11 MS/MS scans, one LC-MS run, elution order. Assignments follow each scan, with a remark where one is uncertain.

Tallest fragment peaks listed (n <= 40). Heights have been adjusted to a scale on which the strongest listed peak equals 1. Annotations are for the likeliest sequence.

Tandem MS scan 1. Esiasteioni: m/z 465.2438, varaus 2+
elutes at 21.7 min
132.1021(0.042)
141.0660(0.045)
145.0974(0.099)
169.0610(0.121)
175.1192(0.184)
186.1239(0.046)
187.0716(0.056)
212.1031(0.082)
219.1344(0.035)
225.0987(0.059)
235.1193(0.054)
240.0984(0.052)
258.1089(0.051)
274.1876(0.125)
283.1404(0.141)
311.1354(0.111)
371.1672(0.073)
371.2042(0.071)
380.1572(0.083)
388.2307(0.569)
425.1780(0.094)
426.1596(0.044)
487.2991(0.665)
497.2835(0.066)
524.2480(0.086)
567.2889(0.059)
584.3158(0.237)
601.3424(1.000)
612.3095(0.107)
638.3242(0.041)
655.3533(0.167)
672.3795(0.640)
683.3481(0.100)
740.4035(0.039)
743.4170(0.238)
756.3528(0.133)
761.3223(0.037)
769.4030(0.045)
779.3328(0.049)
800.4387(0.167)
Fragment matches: 175.1192 (y1), 274.1876 (y2), 388.2307 (y3), 487.2991 (y4), 601.3424 (y5), 672.3795 (y6), 743.4170 (y7), 800.4387 (y8), 187.0716 (b2), 258.1089 (b3), 371.2042 (y3-NH3), 584.3158 (y5-NH3), 655.3533 (y6-NH3), 169.0610 (b2-H2O), 240.0984 (b3-H2O), 311.1354 (b4-H2O), 425.1780 (b5-H2O), 426.1596 (b5-NH3), 524.2480 (b6-H2O)
Putative peptide: EGAANVNVR (99%)
Share of listed intensity explained: 77% | Backbone bonds with an ion: 8 of 8 | Taxon: Homo sapiens

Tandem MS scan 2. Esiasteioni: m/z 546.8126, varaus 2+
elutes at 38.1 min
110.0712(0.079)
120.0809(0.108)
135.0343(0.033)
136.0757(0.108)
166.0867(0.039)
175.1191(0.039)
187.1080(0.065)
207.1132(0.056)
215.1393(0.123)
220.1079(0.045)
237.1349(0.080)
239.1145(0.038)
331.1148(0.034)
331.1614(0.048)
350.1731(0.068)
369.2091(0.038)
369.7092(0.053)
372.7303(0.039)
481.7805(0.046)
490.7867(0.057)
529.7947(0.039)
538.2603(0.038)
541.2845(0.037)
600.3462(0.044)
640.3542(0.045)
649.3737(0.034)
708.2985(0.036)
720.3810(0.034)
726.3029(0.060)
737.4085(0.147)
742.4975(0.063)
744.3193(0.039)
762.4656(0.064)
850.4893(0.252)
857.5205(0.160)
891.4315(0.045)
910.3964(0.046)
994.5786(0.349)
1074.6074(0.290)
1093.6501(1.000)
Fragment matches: 331.1614 (y3), 600.3462 (y5), 737.4085 (y6), 369.2091 (y6^2), 850.4893 (y7), 649.3737 (b5), 762.4656 (b6), 720.3810 (y6-NH3), 372.7303 (b6-H2O^2), 215.1393 (a2), 110.0712 (imm(H))
Putative peptide: EIIHRIPTN (99%)
Share of listed intensity explained: 22% | Backbone bonds with an ion: 5 of 8 | Taxon: Homo sapiens

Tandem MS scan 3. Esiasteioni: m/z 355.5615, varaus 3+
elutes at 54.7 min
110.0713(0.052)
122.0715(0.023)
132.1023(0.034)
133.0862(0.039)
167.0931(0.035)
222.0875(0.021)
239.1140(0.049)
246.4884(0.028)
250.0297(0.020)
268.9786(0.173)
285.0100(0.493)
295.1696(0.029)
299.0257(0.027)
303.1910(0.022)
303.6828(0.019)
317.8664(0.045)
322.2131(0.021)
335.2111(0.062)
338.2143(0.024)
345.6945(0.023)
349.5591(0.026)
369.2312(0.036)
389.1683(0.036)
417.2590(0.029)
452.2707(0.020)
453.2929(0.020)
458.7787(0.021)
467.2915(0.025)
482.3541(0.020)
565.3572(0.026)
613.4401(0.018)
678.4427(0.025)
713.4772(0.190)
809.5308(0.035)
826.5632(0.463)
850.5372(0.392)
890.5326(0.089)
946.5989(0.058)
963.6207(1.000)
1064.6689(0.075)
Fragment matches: 132.1023 (y1), 613.4401 (y5), 826.5632 (y7), 963.6207 (y8), 239.1140 (b2), 467.2915 (b8^2), 809.5308 (y7-NH3), 946.5989 (y8-NH3), 345.6945 (b6-NH3^2), 458.7787 (b8-NH3^2), 349.5591 (precursor-H2O^3), 1064.6689 (precursor), 110.0713 (imm(H))
Putative peptide: THGRVRLLL (99%)
Share of listed intensity explained: 49% | Backbone bonds with an ion: 4 of 8 | Taxon: Homo sapiens

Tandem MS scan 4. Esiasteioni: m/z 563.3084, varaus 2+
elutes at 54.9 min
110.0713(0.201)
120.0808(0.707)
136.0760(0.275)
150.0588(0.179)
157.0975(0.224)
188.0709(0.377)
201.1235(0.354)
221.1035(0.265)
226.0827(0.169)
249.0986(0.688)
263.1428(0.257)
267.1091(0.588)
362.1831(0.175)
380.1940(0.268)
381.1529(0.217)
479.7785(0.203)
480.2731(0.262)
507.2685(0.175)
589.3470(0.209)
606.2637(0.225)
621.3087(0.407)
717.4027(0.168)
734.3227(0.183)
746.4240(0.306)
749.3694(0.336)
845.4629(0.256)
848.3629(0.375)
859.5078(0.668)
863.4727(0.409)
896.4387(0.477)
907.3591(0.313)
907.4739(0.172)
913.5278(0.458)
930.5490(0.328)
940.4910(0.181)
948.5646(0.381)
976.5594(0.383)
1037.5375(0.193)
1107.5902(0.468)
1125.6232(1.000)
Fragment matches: 150.0588 (y1), 263.1428 (y2), 746.4240 (y6), 859.5078 (y7), 267.1091 (b2), 380.1940 (b3), 863.4727 (b7), 976.5594 (b8), 249.0986 (b2-H2O), 362.1831 (b3-H2O), 589.3470 (b5-H2O), 717.4027 (b6-H2O), 845.4629 (b7-H2O), 479.7785 (b8-H2O^2), 480.2731 (b8-NH3^2), 948.5646 (a8), 110.0713 (imm(H))
Putative peptide: EHIKVQQLM (99%)
Share of listed intensity explained: 42% | Backbone bonds with an ion: 4 of 8 | Taxon: Homo sapiens

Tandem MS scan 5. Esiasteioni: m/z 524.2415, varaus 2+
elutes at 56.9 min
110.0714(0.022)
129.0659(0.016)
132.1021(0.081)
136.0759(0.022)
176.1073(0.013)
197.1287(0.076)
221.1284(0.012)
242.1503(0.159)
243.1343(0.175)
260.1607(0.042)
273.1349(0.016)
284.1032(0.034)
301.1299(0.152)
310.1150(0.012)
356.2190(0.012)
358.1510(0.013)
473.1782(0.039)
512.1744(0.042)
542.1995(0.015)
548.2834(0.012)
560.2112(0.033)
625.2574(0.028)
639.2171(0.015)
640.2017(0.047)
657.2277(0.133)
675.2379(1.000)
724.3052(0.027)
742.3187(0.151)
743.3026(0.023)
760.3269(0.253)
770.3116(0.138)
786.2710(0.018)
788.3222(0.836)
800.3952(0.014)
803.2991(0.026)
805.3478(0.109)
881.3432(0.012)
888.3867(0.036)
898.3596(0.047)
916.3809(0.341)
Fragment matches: 132.1021 (y1), 260.1607 (y2), 301.1299 (b2), 358.1510 (b3), 473.1782 (b4), 560.2112 (b5), 675.2379 (b6), 788.3222 (b7), 916.3809 (b8), 242.1503 (y2-H2O), 243.1343 (y2-NH3), 356.2190 (y3-NH3), 542.1995 (b5-H2O), 657.2277 (b6-H2O), 770.3116 (b7-H2O), 273.1349 (a2), 760.3269 (a7), 888.3867 (a8), 310.1150 (int(HGD)), 110.0714 (imm(H)), 136.0759 (imm(Y))
Putative peptide: YHGDSDLQL (99%)
Share of listed intensity explained: 83% | Backbone bonds with an ion: 7 of 8

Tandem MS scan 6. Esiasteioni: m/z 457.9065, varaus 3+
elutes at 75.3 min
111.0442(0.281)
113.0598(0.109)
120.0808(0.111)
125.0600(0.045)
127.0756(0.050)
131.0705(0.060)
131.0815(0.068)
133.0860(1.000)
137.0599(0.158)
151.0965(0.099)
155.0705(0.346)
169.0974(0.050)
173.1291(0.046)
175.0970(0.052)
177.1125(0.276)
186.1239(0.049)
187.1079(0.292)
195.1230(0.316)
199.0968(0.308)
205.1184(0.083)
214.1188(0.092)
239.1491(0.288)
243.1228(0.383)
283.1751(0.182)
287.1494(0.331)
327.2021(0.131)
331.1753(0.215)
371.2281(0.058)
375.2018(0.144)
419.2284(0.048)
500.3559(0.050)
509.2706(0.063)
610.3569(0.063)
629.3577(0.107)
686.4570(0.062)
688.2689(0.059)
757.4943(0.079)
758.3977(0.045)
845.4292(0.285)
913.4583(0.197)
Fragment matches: 629.3577 (y5), 758.3977 (y6), 845.4292 (y7), 509.2706 (b5-H2O), 187.1079 (a2), 120.0808 (imm(F))
Putative peptide: DVVNVSEGFHLR (90%)
Share of listed intensity explained: 14% | Backbone bonds with an ion: 3 of 11 | Taxon: Homo sapiens

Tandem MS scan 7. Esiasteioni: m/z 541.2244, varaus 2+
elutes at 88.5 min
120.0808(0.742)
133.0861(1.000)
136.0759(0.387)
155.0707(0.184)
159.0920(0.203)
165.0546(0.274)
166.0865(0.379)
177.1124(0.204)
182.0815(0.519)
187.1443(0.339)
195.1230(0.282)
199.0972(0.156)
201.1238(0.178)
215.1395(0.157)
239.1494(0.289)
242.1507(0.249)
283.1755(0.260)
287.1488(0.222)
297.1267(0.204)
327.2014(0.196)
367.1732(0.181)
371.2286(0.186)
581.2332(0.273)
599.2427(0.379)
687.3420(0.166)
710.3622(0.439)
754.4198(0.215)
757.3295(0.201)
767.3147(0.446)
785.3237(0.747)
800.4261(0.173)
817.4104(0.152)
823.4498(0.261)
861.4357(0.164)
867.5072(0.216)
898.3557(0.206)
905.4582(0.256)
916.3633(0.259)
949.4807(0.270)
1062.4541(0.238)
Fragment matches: 166.0865 (y1), 297.1267 (y2), 599.2427 (b6), 785.3237 (b7), 916.3633 (b8), 581.2332 (b6-H2O), 767.3147 (b7-H2O), 898.3557 (b8-H2O), 757.3295 (a7), 120.0808 (imm(F)), 159.0920 (imm(W))
Putative peptide: SHASDTWMF (90%)
Share of listed intensity explained: 34% | Backbone bonds with an ion: 3 of 8 | Taxon: Homo sapiens

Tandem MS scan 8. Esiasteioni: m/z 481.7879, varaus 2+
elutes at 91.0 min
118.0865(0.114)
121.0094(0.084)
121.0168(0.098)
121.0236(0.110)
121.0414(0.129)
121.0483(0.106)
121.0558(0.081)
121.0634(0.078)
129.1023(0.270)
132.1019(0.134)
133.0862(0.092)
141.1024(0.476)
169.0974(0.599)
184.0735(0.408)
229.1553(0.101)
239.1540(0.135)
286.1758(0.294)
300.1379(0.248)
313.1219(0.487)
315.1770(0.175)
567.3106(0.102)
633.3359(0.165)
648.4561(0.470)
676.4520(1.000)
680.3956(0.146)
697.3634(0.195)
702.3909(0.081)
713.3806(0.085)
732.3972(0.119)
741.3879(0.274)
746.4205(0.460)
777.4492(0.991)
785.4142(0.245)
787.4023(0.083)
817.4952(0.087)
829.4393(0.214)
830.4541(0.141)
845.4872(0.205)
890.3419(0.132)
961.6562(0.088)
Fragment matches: 118.0865 (y1), 746.4205 (b7), 845.4872 (b8), 817.4952 (a8)
Putative peptide: IPHLLGDVV (50%); AIERYLVV (5%)
The fragments do not clearly separate these candidates.

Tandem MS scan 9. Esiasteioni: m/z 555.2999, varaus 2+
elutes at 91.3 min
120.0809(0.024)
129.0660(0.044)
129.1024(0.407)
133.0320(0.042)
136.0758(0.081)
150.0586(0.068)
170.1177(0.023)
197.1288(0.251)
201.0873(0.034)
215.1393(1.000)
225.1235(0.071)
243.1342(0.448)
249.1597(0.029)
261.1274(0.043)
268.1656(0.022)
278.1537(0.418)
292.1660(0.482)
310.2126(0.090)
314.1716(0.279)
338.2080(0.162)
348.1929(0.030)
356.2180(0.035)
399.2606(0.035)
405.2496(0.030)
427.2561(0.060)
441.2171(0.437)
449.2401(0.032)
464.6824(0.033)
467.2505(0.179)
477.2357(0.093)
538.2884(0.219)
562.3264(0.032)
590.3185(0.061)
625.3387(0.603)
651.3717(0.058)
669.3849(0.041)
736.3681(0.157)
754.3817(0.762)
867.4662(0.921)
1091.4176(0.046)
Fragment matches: 150.0586 (y1), 278.1537 (y2), 441.2171 (y3), 625.3387 (y5), 754.3817 (y6), 867.4662 (y7), 243.1342 (b2), 356.2180 (b3), 669.3849 (b6), 261.1274 (y2-NH3), 736.3681 (y6-H2O), 225.1235 (b2-H2O), 338.2080 (b3-H2O), 467.2505 (b4-H2O), 538.2884 (b5-H2O), 651.3717 (b6-H2O), 215.1393 (a2), 201.0873 (int(EA)), 292.1660 (int(YK)), 314.1716 (int(IEA)), 348.1929 (int(AIY)), 405.2496 (int(IYK)), 427.2561 (int(IIEA)), 477.2357 (int(EAIY)), 136.0758 (imm(Y))
Putative peptide: EIIEAIYKM (99%)
Share of listed intensity explained: 85% | Backbone bonds with an ion: 6 of 8

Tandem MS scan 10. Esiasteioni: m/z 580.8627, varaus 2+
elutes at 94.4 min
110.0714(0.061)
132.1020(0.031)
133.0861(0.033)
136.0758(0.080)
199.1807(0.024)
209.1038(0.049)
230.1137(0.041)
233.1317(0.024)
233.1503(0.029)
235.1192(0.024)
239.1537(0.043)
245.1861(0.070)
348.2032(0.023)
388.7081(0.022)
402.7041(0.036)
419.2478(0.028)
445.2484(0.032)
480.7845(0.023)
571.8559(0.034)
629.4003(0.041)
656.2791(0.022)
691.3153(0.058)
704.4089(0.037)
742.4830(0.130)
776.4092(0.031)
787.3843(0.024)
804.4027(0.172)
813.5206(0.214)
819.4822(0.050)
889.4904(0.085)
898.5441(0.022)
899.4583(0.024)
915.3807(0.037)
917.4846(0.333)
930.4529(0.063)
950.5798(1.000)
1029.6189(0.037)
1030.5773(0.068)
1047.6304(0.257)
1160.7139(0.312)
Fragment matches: 132.1020 (y1), 629.4003 (y5), 742.4830 (y6), 813.5206 (y7), 950.5798 (y8), 1047.6304 (y9), 348.2032 (b3), 1029.6189 (b9), 571.8559 (precursor-H2O^2), 1160.7139 (precursor), 209.1038 (int(HA)), 235.1192 (int(PH)), 110.0714 (imm(H))
Putative peptide: LPHAILRLDL (99%)
Share of listed intensity explained: 59% | Backbone bonds with an ion: 6 of 9

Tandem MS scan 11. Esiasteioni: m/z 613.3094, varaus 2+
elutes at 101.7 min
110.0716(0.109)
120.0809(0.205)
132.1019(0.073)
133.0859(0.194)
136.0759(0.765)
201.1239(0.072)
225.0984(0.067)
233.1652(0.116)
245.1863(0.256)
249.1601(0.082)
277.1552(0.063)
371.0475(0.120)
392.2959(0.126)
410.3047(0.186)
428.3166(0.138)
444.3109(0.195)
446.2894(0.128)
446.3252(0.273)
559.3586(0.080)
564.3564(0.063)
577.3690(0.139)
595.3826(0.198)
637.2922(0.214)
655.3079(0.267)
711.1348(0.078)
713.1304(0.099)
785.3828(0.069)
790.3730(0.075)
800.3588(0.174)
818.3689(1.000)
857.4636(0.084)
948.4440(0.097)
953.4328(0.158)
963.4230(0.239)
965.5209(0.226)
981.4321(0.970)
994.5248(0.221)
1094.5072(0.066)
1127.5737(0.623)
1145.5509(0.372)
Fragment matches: 132.1019 (y1), 245.1863 (y2), 225.0984 (b2), 655.3079 (b6), 818.3689 (b7), 981.4321 (b8), 1094.5072 (b9), 637.2922 (b6-H2O), 800.3588 (b7-H2O), 963.4230 (b8-H2O), 790.3730 (a7), 953.4328 (a8), 201.1239 (int(SL)), 249.1601 (int(LY-CO)), 277.1552 (int(LY)), 110.0716 (imm(H)), 136.0759 (imm(Y))
Putative peptide: SHETSLYYLL (99%)
Share of listed intensity explained: 54% | Backbone bonds with an ion: 5 of 9 | Taxon: Homo sapiens

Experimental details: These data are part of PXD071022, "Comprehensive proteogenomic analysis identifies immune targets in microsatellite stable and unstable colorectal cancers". Sample source (organism): Homo sapiens. Sample conditions: material: primary tumor tissue (colon); clinical group: colorectal adenocarcinoma; extract: HLA class I peptides (W6/32 immunoprecipitation). These are peptides measured without any protease digest. Measurements were performed with Orbitrap Ascend as the instrument.